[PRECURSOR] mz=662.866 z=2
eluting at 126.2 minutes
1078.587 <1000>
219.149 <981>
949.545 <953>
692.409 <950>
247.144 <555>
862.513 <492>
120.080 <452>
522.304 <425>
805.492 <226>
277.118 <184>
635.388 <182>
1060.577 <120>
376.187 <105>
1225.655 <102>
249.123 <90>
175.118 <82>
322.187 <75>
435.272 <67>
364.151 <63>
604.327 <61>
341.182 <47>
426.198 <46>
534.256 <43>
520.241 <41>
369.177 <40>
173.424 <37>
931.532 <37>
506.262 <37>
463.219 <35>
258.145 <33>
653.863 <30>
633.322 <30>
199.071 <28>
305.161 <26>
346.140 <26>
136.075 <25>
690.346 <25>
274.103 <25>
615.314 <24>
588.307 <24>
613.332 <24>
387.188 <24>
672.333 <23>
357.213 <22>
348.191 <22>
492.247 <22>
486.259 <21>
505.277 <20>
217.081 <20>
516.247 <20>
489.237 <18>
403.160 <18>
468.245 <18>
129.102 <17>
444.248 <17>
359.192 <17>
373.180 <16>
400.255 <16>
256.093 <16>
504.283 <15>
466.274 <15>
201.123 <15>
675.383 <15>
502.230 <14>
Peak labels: y1 (175.118) | y2 (322.187) | y3 (435.272) | y4 (522.304) | y5 (635.388) | y6 (692.409) | y7 (805.492) | y8 (862.513) | y9 (949.545) | y10 (1078.587) | y11 (1225.655) | y11++ (613.332) | b2 (247.144) | b3 (376.187) | b4 (463.219) | b5 (520.241) | b6 (633.322) | b7 (690.346) | y2-NH3 (305.161) | y4-NH3 (505.277) | y6-NH3 (675.383) | y9-H2O (931.532) | y9-H2O++ (466.274) | y10-H2O (1060.577) | y11-H2O++ (604.327) | b5-H2O (502.230) | b6-H2O (615.314) | b7-H2O (672.333) | a2 (219.149) | a3 (348.191) | a5 (492.247) | parent-H2O++ (653.863) | internal-ES-H2O (199.071) | internal-IS (201.123) | internal-ES (217.081) | internal-FE-CO (249.123) | internal-ESG-H2O (256.093) | internal-SGL (258.145) | internal-ESG (274.103) | internal-FE (277.118) | internal-FES-H2O (346.140) | internal-FES (364.151) | internal-ESGL (387.188) | immonium F (120.080)
Shortlist:
- VFESGLGISLFR 99%
PTMs: none | Molecular formula: C62H97N15O17 | Calculated mass: 1323.7187 Da | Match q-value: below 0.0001 | Measured neutral mass: 1323.717 Da | Stretches of unproven order: none

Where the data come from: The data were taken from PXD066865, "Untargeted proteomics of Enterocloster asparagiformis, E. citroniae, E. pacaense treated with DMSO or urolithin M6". Recorded for this sample: material: cell lysate; treatment: vehicle (DMSO); time: 4 h. Peptides were produced with trypsin as the protease. Instrument for these spectra: Orbitrap Fusion.